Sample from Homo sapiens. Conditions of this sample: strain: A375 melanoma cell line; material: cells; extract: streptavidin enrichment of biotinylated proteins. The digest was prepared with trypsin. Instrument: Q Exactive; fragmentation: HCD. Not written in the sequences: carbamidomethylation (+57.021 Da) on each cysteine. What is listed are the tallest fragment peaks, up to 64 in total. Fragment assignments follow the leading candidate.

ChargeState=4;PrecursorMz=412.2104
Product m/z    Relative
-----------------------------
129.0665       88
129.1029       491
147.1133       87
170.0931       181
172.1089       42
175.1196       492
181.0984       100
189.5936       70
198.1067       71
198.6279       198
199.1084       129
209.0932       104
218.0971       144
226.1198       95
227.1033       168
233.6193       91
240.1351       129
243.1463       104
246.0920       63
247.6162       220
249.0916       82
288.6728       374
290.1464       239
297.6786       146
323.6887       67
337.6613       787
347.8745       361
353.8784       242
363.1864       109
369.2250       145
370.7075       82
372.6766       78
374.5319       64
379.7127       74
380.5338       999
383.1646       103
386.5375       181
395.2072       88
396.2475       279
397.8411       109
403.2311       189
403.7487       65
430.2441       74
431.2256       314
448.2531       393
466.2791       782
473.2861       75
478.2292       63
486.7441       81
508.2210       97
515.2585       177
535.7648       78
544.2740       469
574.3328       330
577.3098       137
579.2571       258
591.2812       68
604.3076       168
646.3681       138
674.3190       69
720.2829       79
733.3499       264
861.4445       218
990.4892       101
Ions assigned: y1 = 175.1196; b2-NH3 = 226.1198; b2 = 243.1463; y2 = 290.1464; y9^3 = 363.1864; y3 = 403.2311; b4 = 431.2256; y8-H2O^2 = 486.7441; y9-NH3^2 = 535.7648; y9^2 = 544.2740; y5 = 604.3076; y6 = 733.3499; y7 = 861.4445; y8 = 990.4892
ID: KNSTQPEKESNLDR (0.99)
Mods: none | Mass error: +3.5 ppm | Share of listed intensity explained: 24% | Bond coverage: 10 of 13 | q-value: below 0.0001 | Protein: E3 ubiquitin-protein ligase RBBP6 (RBBP6, Q7Z6E9) | Species: Homo sapiens | Residues whose order the peaks leave open: K1-N2, S3-T4, S10-N11